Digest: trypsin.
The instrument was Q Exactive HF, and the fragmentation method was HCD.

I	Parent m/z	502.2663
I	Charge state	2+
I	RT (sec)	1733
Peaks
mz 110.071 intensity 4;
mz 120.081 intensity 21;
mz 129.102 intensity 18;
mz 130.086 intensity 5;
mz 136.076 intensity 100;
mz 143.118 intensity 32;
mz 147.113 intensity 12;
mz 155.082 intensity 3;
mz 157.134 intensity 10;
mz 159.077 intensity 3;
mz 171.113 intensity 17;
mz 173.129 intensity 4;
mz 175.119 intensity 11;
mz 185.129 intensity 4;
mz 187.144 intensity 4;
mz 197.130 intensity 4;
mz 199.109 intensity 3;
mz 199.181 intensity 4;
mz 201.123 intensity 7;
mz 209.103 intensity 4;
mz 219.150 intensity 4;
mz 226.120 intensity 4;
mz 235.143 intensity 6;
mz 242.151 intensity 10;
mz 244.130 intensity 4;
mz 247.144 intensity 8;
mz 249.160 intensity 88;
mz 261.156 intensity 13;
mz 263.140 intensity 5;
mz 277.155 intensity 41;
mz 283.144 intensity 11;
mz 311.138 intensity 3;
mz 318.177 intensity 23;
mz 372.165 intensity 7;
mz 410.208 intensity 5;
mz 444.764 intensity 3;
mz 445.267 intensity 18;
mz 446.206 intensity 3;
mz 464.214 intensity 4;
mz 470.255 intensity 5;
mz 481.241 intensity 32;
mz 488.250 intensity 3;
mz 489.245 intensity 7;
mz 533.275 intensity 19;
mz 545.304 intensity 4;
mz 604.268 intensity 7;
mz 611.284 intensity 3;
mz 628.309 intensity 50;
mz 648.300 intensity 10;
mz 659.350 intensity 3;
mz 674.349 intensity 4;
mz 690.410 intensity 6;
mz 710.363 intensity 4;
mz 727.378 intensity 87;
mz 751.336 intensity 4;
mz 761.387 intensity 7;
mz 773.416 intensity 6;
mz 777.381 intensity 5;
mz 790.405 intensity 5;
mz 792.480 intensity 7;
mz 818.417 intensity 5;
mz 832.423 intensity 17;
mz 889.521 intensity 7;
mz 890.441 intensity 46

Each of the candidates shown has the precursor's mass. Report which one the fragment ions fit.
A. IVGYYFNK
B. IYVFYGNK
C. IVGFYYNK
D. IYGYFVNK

B = IYVFYGNK. Matched b and y ions per candidate: 3 for A, 8 for B, 3 for C and 5 for D.

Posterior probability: 99%
Annotated peaks:
- Y immonium, 136.076
- a2, 249.160
- y6, 727.378
- y5, 628.309
- y7, 890.441
- b2, 277.155
- y4, 481.241
- y3, 318.177
- F immonium, 120.081
- y1-H2O, 129.102
- y2, 261.156
- y1, 147.113
- internal-FY-CO, 283.144
- internal-VF, 247.144
- internal-YV-CO, 235.143
- y1-NH3, 130.086
- internal-YV, 263.140
- internal-YVF, 410.208
- internal-VF-CO, 219.150
- y4-NH3, 464.214
- y2-NH3, 244.130
- internal-FY, 311.138
- y5-NH3, 611.284
Probably mixed in: GIALDPTMGK, 2+, precursor 501.77. Ions: b2 171.113, b3 242.151, y5 533.275, y6 648.300, y7 761.387, y8 832.423